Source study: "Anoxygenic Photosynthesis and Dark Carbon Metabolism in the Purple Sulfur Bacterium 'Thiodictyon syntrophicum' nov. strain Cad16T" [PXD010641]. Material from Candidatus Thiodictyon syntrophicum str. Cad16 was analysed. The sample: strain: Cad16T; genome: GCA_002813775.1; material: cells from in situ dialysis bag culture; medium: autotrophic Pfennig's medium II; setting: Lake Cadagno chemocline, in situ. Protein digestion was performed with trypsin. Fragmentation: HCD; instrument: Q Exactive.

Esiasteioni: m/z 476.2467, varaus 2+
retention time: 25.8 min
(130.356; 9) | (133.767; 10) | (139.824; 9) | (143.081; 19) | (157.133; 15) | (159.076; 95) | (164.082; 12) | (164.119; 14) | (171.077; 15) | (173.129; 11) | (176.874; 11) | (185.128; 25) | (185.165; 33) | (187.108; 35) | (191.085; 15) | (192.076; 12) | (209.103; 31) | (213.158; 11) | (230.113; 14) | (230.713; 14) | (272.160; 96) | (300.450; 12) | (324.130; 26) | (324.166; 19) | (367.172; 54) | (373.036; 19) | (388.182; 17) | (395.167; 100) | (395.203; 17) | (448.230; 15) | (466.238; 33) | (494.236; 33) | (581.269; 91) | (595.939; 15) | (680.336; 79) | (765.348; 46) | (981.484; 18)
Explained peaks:
b2	159.08
y2	187.11
b3	272.16
int(DAH)	324.13
y3	324.17
int(ADAH)	395.17
y4	395.20
y6	581.27
y7	680.34
Candidate: TGLVADAHPA (prob. 0.98)
Precursor error: -3.5 ppm | Explained intensity: 51% | Cleavages seen: 6 of 9 | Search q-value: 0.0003 | Protein match: DUF433 domain-containing protein (THSYN_31320, A0A2K8UIM3) | Location: 63-72